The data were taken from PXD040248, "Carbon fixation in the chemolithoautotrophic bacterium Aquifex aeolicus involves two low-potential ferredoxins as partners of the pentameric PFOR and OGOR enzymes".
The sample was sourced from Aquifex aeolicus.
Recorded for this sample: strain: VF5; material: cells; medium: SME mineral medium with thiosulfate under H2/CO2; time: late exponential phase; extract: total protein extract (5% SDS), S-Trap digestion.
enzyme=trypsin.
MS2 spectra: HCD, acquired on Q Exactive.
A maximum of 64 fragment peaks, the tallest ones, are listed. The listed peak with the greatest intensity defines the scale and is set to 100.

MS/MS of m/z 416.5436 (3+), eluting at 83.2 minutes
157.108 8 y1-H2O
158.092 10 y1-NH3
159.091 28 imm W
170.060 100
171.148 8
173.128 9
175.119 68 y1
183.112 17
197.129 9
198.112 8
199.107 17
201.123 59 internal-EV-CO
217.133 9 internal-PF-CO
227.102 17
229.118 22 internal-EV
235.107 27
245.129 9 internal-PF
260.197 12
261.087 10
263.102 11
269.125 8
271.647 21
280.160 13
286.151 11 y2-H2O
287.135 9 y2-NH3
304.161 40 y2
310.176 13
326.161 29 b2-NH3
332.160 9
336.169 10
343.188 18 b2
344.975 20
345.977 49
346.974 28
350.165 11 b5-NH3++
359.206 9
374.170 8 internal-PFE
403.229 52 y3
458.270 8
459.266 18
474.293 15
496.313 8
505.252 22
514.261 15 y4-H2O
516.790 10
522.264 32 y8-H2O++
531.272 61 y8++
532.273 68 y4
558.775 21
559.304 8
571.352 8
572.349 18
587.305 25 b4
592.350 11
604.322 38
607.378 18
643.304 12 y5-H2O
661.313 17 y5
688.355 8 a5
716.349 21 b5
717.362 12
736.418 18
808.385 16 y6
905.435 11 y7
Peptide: WRPFEEVER, probability 99%
Mods: none
Precursor error: -0.4 ppm
Explained intensity: 51%
Source protein: Small heat shock protein (Class I) (hspC, O67316)
Protein positions: 9-17
Taxon: Aquifex aeolicus
Observed mass: 1246.609 Da
Residues the ladder does not order: none